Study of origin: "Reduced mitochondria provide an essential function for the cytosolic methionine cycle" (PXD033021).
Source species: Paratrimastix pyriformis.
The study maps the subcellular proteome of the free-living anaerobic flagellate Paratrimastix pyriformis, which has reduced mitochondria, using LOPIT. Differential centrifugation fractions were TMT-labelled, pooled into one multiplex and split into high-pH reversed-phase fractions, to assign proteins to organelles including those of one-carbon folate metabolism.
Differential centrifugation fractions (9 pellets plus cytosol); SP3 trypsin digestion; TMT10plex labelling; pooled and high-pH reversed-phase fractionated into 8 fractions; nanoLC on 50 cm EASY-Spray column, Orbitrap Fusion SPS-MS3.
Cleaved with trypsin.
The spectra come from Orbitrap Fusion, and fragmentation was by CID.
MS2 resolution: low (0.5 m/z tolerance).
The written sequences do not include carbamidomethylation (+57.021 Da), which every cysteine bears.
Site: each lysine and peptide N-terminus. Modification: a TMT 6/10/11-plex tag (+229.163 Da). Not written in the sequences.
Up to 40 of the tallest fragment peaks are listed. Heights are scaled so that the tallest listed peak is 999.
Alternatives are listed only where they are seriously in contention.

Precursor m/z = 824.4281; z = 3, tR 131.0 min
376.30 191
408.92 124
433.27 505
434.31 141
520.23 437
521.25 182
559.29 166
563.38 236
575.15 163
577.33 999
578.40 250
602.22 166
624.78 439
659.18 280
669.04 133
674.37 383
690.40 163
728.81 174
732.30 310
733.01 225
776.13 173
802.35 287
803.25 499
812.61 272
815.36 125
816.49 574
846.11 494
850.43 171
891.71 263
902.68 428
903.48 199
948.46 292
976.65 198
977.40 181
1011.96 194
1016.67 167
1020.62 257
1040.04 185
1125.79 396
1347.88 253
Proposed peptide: TQ[Deamidated]CLINQDLFSACIGSGK (moderate, 70%); TQCLIN[Deamidated]QDLFSACIGSGK (very low, 15%); TQCLINQ[Deamidated]DLFSACIGSGK (very low, 10%)
Measured neutral mass: 2470.262 Da
Fragment ions (first sequence): {"376.30": "y1", "433.27": "y2", "520.23": "y3", "577.33": "y4", "690.40": "y5", "850.43": "y6", "659.18": "b9^2", "732.30": "b10^2", "776.13": "b11^2", "891.71": "b13^2", "948.46": "b14^2", "976.65": "b15^2", "559.29": "y4-H2O", "802.35": "b12-H2O^2", "602.22": "b3-H2O or b8^2", "434.31": "y2 13C", "521.25": "y3 13C"}